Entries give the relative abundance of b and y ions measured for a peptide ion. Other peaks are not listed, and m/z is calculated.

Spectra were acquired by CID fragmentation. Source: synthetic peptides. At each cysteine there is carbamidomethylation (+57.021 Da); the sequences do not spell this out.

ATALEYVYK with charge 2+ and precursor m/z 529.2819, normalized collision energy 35
173.092 16 b2
244.129 6 b3
310.176 17 y2
357.213 14 b4
407.721 1 y6 2+
409.245 7 y3
443.239 24 y7 2+
486.256 11 b5
493.763 13 y8 2+
572.308 24 y4
649.319 5 b6
701.350 54 y5
748.388 11 b7
814.435 42 y6
885.472 100 y7
911.451 9 b8
986.519 1 y8

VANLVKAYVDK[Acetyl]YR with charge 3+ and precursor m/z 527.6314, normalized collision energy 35
171.113 7 b2
254.648 1 y3 2+
285.156 5 b3
312.161 6 y4 2+
338.182 7 y2
361.695 8 y5 2+
398.240 10 b4
430.255 6 b8 2+
443.227 5 y6 2+
478.745 2 y7 2+
479.790 9 b9 2+
497.308 8 b5
508.288 6 y3
542.793 5 y8 2+
592.327 38 y9 2+
622.356 5 b11 2+
623.315 24 y4
648.869 11 y10 2+
696.440 4 b7
703.888 3 b12 2+
705.891 100 y11 2+
722.383 8 y5
741.409 17 y12 2+
859.504 7 b8
956.484 1 y7
958.572 2 b9

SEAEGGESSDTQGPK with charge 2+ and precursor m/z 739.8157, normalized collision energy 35
217.082 6 b2
244.166 2 y2
288.119 14 b3
301.187 15 y3
366.680 1 y7 2+
417.162 17 b4
429.246 4 y4
474.183 6 b5
530.293 13 y5
531.205 13 b6
531.739 4 y11 2+
596.260 19 y12 2+
631.778 85 y13 2+
645.320 23 y6
660.247 32 b7
696.300 2 y14 2+
732.352 39 y7
747.279 3 b8
819.384 100 y8
834.311 7 b9
948.427 27 y9
949.338 19 b10
1005.448 37 y10
1050.386 3 b11
1062.470 99 y11
1178.444 12 b12
1191.512 22 y12
1235.466 4 b13
1262.550 8 y13

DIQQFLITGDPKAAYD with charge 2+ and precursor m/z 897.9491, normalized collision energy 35
297.108 7 y2
357.177 2 b3
368.145 2 y3
439.182 2 y4
485.235 3 b4
567.277 1 y5
632.304 10 b5
664.330 52 y6
714.380 4 b13 2+
719.864 1 y13 2+
745.388 20 b6
749.899 21 b14 2+
779.357 13 y7
783.894 9 y14 2+
831.430 100 b15 2+
836.378 38 y8
840.436 5 y15 2+
858.472 40 b7
937.426 48 y9
959.520 29 b8
1016.541 6 b9
1050.510 24 y10
1131.568 18 b10
1163.594 14 y11
1310.663 6 y12
1356.716 3 b12
1427.753 5 b13
1438.721 3 y13
1498.790 28 b14

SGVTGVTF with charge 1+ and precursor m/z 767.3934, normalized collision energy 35
267.134 6 y2
345.177 4 b4
366.202 9 y3
402.198 10 b5
423.224 2 y4
501.267 100 b6
524.271 15 y5
602.314 59 b7
623.340 3 y6